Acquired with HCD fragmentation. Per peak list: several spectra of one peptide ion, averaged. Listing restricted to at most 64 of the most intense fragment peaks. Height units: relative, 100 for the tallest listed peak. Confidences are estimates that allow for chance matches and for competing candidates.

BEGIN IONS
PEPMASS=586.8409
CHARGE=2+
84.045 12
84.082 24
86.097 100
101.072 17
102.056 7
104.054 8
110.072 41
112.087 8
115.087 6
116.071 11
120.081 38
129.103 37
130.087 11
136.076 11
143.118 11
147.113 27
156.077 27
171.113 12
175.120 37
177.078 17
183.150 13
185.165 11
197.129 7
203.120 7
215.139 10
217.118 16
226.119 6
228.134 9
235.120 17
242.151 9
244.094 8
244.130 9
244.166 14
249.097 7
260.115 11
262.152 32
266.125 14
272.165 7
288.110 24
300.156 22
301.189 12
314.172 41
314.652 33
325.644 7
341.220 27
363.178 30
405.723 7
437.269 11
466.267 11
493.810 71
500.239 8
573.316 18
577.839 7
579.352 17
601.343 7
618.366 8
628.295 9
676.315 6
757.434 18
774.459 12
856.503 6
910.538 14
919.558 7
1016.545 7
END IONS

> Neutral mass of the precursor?
It comes to 1171.667 Da, via (m/z − 1.00728) × 2.

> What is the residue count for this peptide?
11 residues long.

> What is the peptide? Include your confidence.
{"ADIVGVSSLRR": 0.99}

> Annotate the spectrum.
86.097 [imm. L/I], 493.810 [y9(2+)], 175.120 [y1], 300.156 [b3], 757.434 [y7-NH3], 774.459 [y7], 437.269 [y8(2+)], 244.130 [internal GVS], 618.366 [y5], 112.087 [imm. R-NH3], 577.839 [precursor-H2O(2+)], 601.343 [y5-NH3], 226.119 [internal GVS-H2O], 856.503 [y8-NH3]

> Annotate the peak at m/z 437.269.
m/z 437.269 = y8(2+); the last 8 residues (VGVSSLRR), charge 2+.

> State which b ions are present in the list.
b3.

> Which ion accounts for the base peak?
Peak m/z 86.097 -> imm. L/I: the immonium ion of leucine or isoleucine.